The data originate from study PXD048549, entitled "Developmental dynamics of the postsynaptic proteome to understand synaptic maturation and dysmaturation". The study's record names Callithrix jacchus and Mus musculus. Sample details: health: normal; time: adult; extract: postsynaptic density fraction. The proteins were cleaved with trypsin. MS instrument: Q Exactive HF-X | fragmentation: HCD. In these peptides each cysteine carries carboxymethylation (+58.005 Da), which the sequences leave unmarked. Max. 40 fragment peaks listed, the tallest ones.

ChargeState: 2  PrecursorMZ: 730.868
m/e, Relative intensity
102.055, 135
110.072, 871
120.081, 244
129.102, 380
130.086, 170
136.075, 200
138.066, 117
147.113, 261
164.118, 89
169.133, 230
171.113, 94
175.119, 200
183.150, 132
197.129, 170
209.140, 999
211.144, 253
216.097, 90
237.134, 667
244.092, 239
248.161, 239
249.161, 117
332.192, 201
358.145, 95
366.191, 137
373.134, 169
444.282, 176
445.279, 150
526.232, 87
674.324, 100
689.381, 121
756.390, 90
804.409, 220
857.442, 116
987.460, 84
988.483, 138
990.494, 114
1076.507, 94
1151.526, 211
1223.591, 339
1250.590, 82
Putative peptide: IPVCSVN(deam)GSTPVTK (99%)
Modifications: deamidation on N7 | Molecular formula: C62H105N15O23S | Theoretical neutral mass: 1459.7228 Da | Backbone bonds with an ion: 8 of 13 | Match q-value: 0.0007 | Protein: Reticulon (RTN3, F6XMV5) | Location: 388-401 | Precursor neutral mass: 1459.721 Da
Fragment ions: y1 = 147.113 | y2 = 248.161 | y4 = 444.282 | y7 = 689.381 | y8 = 804.409 | y11 = 1151.526 | y12 = 1250.590 | y13 2+ = 674.324 | b2 = 211.144 | y1-H2O = 129.102 | y1-NH3 = 130.086 | a2 = 183.150 | int(PVC) = 358.145